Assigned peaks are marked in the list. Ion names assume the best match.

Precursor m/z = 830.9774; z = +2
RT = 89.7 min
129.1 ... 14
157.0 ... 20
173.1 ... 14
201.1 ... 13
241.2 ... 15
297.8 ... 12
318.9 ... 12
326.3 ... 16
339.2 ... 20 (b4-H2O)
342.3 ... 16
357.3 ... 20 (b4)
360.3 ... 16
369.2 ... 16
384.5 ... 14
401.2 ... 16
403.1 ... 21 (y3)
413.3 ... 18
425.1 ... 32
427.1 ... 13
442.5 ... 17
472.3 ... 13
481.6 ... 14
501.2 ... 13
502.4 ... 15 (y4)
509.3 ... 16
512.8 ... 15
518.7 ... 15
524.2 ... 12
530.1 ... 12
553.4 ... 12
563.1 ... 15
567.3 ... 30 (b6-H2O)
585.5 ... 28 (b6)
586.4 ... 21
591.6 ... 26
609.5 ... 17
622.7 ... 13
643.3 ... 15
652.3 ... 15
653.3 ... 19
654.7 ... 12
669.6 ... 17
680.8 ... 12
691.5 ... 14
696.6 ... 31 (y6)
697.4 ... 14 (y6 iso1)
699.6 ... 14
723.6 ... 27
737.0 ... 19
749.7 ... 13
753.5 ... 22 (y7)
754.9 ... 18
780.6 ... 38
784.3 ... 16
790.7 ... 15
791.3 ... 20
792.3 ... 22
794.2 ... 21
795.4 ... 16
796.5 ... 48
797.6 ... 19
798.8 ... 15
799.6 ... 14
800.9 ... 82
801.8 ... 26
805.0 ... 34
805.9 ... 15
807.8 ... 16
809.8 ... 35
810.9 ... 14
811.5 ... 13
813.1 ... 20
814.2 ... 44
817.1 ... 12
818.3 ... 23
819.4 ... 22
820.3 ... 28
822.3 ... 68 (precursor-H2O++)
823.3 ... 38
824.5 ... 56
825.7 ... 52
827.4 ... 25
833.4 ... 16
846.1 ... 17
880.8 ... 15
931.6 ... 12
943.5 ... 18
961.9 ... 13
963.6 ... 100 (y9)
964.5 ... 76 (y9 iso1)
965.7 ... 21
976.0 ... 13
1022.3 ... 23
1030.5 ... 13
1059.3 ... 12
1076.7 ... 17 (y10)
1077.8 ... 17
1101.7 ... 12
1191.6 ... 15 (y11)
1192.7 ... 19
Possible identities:
1) LATALDLPLGPPVPMR - almost certain
Modifications: none
Formula: C76H129N19O20S
Precursor error: +1.2 ppm
Intensity explained: 22%
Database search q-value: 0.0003
Protein match: PRISE-like Rossmann-fold domain-containing protein (TK0001_5038, A0A1P8QJS8)
Precursor neutral mass: 1659.940 Da
Order not fixed by the main ion series: L1-A4, P8-L9, P14-R16

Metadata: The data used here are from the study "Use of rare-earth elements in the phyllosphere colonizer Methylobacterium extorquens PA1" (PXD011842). The analysed material came from Methylorubrum extorquens PA1. Experimental condition: strain: PA1; material: bacterial cells; setting: in planta (Arabidopsis thaliana phyllosphere). Digestion enzyme: trypsin. Instrument used: Orbitrap Fusion. Fragmentation used: HCD. Fragment masses are of low resolution, good to about 0.5 m/z.